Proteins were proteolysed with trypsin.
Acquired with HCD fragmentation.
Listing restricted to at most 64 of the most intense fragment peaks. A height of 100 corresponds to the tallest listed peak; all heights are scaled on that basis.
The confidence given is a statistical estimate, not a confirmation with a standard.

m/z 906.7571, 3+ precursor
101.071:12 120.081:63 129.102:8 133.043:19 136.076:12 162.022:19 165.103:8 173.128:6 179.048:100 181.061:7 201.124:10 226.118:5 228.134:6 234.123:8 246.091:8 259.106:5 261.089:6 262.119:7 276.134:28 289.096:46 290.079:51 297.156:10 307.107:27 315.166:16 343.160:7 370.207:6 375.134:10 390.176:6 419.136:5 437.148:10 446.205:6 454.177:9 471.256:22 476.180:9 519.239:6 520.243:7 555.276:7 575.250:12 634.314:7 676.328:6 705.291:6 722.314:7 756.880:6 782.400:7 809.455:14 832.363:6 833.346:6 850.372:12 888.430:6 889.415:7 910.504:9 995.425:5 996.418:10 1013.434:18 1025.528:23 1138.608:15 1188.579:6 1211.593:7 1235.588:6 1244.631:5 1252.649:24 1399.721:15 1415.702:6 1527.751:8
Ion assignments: {"179.05": "y1", "307.11": "y2", "454.18": "y3", "1235.59": "y10", "201.12": "b2", "315.17": "b3", "446.21": "b4", "575.25": "b5", "722.31": "b6", "850.37": "b7", "1013.43": "b8", "289.10": "y2-18", "290.08": "y2-17", "437.15": "y3-17", "297.16": "b3-18", "705.29": "b6-17", "832.36": "b7-18", "833.35": "b7-17", "995.43": "b8-18", "996.42": "b8-17", "173.13": "a2", "226.12": "PQ internal", "228.13": "IN internal", "234.12": "NF-28 internal", "246.09": "NM internal", "261.09": "ME internal", "262.12": "NF internal", "276.13": "FQ internal", "343.16": "DIN internal", "375.13": "NME internal", "390.18": "NFQ internal", "471.26": "PGTSK internal", "476.18": "TNME internal", "555.28": "PQITD internal", "101.07": "Q immonium", "120.08": "F immonium", "133.04": "C(cam) immonium", "136.08": "Y immonium"}
Ranking:
* VTNMEFQYPGTSKPQITDINFQC(cam) | 99%
PTMs: carbamidomethylation on C23
Elemental formula: C119H180N30O39S2
Precursor error: +1.1 ppm
Intensity explained: 72%
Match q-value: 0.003
Neutral mass: 2717.249 Da
Residues whose order the peaks leave open: V1-T2, P9-K13, P14-N20